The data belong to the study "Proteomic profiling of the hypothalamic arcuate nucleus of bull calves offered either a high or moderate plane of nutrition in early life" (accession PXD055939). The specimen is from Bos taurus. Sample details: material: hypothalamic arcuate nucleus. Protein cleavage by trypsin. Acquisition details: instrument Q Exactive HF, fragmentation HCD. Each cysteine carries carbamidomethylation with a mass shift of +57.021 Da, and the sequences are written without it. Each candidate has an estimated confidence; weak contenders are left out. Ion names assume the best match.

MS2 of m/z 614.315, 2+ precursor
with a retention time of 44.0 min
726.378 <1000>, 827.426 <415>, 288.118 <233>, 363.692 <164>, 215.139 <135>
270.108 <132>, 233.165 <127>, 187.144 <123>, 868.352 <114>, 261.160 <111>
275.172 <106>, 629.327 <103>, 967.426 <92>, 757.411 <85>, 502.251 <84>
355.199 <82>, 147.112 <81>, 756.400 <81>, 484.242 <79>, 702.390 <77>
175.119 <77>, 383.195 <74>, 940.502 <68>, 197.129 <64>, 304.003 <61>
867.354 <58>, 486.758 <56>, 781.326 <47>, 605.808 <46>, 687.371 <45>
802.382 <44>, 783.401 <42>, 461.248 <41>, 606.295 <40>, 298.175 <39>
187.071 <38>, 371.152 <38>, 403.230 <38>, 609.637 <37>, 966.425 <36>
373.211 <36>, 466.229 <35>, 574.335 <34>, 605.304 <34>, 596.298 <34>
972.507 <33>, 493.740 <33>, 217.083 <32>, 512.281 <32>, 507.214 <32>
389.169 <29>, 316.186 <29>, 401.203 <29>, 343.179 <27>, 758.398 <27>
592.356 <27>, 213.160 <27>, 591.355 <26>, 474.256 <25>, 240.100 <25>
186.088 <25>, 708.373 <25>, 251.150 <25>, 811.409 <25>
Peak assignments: 175.119 y1; 187.071 b2; 187.144 int TL-CO; 197.129 int TL-H2O; 215.139 int TL; 217.083 int DT; 270.108 b3-H2O; 288.118 b3; 298.175 int TLT-H2O; 316.186 int TLT; 363.692 y6++; 373.211 a4; 383.195 b4-H2O; 401.203 b4; 403.230 y3; 474.256 a5; 484.242 b5-H2O; 502.251 b5; 512.281 y9-H2O++; 605.304 prec-H2O++; 605.808 prec-H2O++ M+1; 629.327 y5; 708.373 y6-H2O; 726.378 y6; 827.426 y7; 940.502 y8
Match: ADTLTPPEVER - near certain, 99%
Mods: none | Intensity explained: 62% | Bond coverage: 7 of 10 | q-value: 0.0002 | Precursor neutral mass: 1226.615 Da